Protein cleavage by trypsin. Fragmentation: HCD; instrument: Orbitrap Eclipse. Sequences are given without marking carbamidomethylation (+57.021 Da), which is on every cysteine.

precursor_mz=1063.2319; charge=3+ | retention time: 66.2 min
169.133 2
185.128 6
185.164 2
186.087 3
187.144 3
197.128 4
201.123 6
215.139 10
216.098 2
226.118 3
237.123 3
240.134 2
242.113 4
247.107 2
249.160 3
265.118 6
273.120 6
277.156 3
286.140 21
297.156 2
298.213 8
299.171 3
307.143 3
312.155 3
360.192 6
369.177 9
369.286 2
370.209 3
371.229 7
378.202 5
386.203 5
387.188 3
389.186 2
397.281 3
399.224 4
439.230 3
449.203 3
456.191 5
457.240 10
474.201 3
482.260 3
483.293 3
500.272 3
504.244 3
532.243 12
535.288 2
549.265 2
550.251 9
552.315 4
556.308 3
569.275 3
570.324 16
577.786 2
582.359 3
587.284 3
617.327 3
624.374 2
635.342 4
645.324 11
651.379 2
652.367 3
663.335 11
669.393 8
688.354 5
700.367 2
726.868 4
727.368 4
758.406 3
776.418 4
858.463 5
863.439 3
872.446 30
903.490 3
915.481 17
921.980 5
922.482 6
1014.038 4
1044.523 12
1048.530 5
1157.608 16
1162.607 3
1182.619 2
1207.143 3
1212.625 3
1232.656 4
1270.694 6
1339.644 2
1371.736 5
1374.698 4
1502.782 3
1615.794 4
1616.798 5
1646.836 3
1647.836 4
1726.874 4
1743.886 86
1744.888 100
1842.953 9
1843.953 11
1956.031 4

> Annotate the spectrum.
| m/z | ion |
|---|---|
| 169.13 | internal VP-28 |
| 185.13 | internal IA |
| 186.09 | internal GQ |
| 187.14 | internal IT-28 |
| 197.13 | internal VP |
| 201.12 | internal IS |
| 215.14 | internal IT |
| 226.12 | internal PQ |
| 237.12 | internal TY-28 |
| 242.11 | internal PGS |
| 247.11 | internal TY-18 |
| 249.16 | internal YI-28 |
| 265.12 | internal TY |
| 273.12 | internal SGQ |
| 277.16 | internal YI |
| 286.14 | b3 |
| 298.21 | internal IAL |
| 299.17 | internal GQI |
| 307.14 | y2 |
| 360.19 | internal ITY-18 |
| 370.21 | internal GQIA |
| 371.23 | a4 |
| 378.20 | internal ITY |
| 386.20 | internal ISGQ |
| 387.19 | internal GDIT |
| 397.28 | internal IALV |
| 399.22 | b4 |
| 474.20 | internal PGSMT |
| 482.26 | b5-18 |
| 500.27 | b5 |
| 587.28 | internal PGSMTI |
| 635.34 | a6 |
| 645.32 | b6-18 |
| 663.34 | b6 |
| 688.35 | y5 |
| 758.41 | b7-18 |
| 776.42 | b7 |
| 858.46 | y7 |
| 872.45 | y16(2+) |
| 915.48 | y8 |
| 921.98 | y17(2+) |
| 922.48 | y17(2+) 13C |
| 1014.04 | y19(2+) |
| 1044.52 | y9 |
| 1048.53 | b10 |
| 1157.61 | y10 |
| 1232.66 | b12 |
| 1270.69 | y11 |
| 1371.74 | y12 |
| 1502.78 | y13 |
| 1646.84 | y15 |
| 1647.84 | y15 13C |
| 1726.87 | y16-17 |
| 1743.89 | y16 |
| 1744.89 | y16 13C |
| 1842.95 | y17 |
| 1843.95 | y17 13C |
| 1956.03 | y18 |

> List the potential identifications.
1. IGDITYISGQIALVPGSMTIIEGGIRPQCK, very high, 99%